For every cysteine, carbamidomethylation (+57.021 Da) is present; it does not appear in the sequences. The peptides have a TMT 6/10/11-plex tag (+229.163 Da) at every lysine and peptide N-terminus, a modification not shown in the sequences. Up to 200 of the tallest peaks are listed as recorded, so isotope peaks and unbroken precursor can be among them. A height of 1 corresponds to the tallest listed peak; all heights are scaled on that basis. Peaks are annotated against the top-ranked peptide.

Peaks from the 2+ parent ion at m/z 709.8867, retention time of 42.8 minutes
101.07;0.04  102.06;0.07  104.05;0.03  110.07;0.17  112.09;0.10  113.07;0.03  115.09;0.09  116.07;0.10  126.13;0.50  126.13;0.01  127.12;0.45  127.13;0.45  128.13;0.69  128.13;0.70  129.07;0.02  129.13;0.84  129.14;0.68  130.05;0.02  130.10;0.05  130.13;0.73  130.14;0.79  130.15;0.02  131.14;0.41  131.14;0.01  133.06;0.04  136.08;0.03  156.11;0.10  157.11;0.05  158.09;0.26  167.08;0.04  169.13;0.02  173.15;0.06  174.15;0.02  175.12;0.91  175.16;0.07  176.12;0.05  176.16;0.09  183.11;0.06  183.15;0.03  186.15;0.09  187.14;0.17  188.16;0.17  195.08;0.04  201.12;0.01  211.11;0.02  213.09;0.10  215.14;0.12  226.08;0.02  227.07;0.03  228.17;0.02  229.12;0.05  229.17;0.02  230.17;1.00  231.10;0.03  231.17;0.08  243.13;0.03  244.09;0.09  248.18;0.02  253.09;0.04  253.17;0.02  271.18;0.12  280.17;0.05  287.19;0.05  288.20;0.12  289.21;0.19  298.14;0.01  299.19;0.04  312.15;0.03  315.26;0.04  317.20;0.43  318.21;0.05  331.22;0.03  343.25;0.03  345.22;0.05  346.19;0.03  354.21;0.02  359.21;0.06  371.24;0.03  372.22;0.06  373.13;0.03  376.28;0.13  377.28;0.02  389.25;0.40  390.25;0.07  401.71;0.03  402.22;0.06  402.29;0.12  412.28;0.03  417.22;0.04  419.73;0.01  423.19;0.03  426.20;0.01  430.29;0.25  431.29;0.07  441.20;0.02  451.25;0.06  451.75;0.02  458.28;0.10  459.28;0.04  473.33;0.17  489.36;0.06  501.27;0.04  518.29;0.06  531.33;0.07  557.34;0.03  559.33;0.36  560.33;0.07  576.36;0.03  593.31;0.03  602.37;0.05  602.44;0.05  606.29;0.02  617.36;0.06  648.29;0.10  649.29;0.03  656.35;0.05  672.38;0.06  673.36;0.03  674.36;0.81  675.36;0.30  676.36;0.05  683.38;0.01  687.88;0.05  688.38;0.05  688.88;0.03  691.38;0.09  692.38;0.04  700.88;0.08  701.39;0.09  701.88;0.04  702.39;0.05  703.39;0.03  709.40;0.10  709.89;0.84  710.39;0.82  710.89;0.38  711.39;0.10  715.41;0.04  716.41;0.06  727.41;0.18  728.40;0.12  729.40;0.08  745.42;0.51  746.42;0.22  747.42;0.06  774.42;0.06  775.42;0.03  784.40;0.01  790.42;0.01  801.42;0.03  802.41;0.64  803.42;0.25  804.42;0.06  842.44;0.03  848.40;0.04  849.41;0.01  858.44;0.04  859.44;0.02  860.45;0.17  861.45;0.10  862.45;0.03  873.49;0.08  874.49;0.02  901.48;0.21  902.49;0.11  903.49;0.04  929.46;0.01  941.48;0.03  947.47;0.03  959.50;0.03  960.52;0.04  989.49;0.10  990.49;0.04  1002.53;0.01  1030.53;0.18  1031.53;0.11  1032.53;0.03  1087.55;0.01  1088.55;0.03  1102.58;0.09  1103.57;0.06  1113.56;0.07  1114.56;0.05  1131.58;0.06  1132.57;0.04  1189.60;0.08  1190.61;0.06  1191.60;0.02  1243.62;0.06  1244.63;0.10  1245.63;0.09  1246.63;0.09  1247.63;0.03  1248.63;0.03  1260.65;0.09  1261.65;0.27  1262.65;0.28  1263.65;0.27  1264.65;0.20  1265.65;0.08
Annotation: 175.12 [y1 +R], 288.20 [y2 +L], 389.25 [y3 +T], 518.29 [y4 +E], 617.36 [y5 +V], 745.42 [y6 +Q], 860.45 [y7 +D], 989.49 [y8 +E], 1102.58 [y9 +L], 317.20 [b1 +S], 430.29 [b2 +L], 559.33 [b3 +E], 674.36 [b4 +D], 802.41 [b5 +Q], 901.48 [b6 +V], 1030.53 [b7 +E], 1131.58 [b8 +T], 157.11 [y1-H2O], 158.09 [y1-NH3], 271.18 [y2-NH3], 371.24 [y3-H2O], 372.22 [y3-NH3], 501.27 [y4-NH3], 727.41 [y6-H2O], 728.40 [y6-NH3], 842.44 [y7-H2O], 412.28 [b2-H2O], 656.35 [b4-H2O], 784.40 [b5-H2O], 1113.56 [b8-H2O], 289.21 [a1], 402.29 [a2], 531.33 [a3], 774.42 [a5], 873.49 [a6], 1002.53 [a7], 700.88 [precursor-H2O 2+], 709.89 [precursor 2+], 187.14 [internal TL-CO], 201.12 [internal VE-CO], 211.11 [internal VE-H2O], 213.09 [internal ET-H2O], 215.14 [internal TL], 229.12 [internal VE], 231.10 [internal ET], 243.13 [internal LE], 244.09 [internal DQ], 373.13 [internal EDQ], 101.07 [imm. Q], 102.06 [imm. E], 112.09 [imm. R-NH3], 230.17 [cleaved tag], 126.13 [reporter ion], 126.13 [reporter ion], 127.12 [reporter ion], 127.13 [reporter ion], 128.13 [reporter ion], 128.13 [reporter ion], 129.13 [reporter ion], 129.14 [reporter ion], 130.13 [reporter ion], 130.14 [reporter ion], 130.15 [reporter ion], 131.14 [reporter ion], 131.14 [reporter ion], 176.12 [y1 isotope], 231.17 [cleaved tag isotope], 318.21 [b1 isotope], 390.25 [y3 isotope], 431.29 [b2 isotope], 560.33 [b3 isotope], 675.36 [b4 isotope], 676.36 [b4 2nd isotope], 701.39 [precursor-H2O 2+ isotope], 701.88 [precursor-H2O 2+ 2nd isotope], 710.39 [precursor 2+ isotope], 710.89 [precursor 2+ 2nd isotope], 711.39 [precursor 2+ 3rd isotope], 729.40 [y6-NH3 isotope], 746.42 [y6 isotope], 747.42 [y6 2nd isotope], 775.42 [a5 isotope], 803.42 [b5 isotope], 804.42 [b5 2nd isotope], 861.45 [y7 isotope], 862.45 [y7 2nd isotope], 874.49 [a6 isotope], 902.49 [b6 isotope], 903.49 [b6 2nd isotope], 990.49 [y8 isotope], 1031.53 [b7 isotope], 1032.53 [b7 2nd isotope], 1103.57 [y9 isotope], 1114.56 [b8-H2O isotope], 1132.57 [b8 isotope]
Peptide candidates: {"SLEDQVETLR": "near certain"}
PTMs: only the fixed ones
Molecular formula: C57[13C]4H104N15[15N]O22
Mass error: -1.9 ppm
Bonds covered: 9 of 9
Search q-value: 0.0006
Protein match: Glucosidase 2 subunit beta (Prkcsh, O08795)
Observed mass: 1417.759 Da
Order taken from the database: none

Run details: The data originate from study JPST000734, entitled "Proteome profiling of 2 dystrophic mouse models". The origin of the sample is Mus musculus. Sample conditions: strain: C57BL/6 background; material: tibialis anterior muscle; health: mixed: healthy and Duchenne muscular dystrophy models; time: 16 weeks of age; multiplexed genotypes: wild type, mdx, mdx52 (3 mice each); fraction: IEF fraction 23. The protease used was trypsin. Acquisition: HCD on Q Exactive.